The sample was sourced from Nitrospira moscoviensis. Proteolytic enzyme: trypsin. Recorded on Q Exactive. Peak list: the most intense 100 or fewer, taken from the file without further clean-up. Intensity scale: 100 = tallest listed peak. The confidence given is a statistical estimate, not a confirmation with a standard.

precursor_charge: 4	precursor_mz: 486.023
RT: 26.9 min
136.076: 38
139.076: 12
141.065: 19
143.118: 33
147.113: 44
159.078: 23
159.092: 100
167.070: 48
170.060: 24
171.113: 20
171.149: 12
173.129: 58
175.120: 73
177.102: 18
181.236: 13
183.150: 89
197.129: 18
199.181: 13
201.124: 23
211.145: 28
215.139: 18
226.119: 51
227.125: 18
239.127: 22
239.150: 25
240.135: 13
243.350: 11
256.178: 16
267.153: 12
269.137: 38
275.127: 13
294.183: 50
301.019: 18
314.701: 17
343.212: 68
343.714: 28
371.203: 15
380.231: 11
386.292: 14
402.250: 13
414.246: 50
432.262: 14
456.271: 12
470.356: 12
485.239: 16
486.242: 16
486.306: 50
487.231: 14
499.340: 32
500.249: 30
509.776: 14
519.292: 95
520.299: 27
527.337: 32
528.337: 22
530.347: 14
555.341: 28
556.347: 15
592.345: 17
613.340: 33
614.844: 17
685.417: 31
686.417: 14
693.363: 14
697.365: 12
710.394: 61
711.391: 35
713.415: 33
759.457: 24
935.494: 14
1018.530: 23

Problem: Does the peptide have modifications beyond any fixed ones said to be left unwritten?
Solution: No.

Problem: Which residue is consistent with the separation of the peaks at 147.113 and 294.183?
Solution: The match is phenylalanine (F): gap 147.070, residue mass 147.068.

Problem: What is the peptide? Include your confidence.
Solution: GTVRLWPIEVRDPQFK
Assignment confidence: 0.99
Could also be: none

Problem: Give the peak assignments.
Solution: 141.065 is b2-H2O; 147.113 is y1; 159.078 is b2; 159.092 is imm W; 240.135 is b3-H2O; 294.183 is y2; 414.246 is b4; 499.340 is a5; 500.249 is int. EVRD; 509.776 is y8++; 519.292 is y4; 520.299 is y4 isotope; 527.337 is b5; 528.337 is b5 isotope; 555.341 is int. VRLW; 556.347 is int. VRLW isotope; 614.844 is y10++; 685.417 is a6; 686.417 is a6 isotope; 713.415 is b6; 1018.530 is y8

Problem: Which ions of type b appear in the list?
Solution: b2, b4, b5 and b6.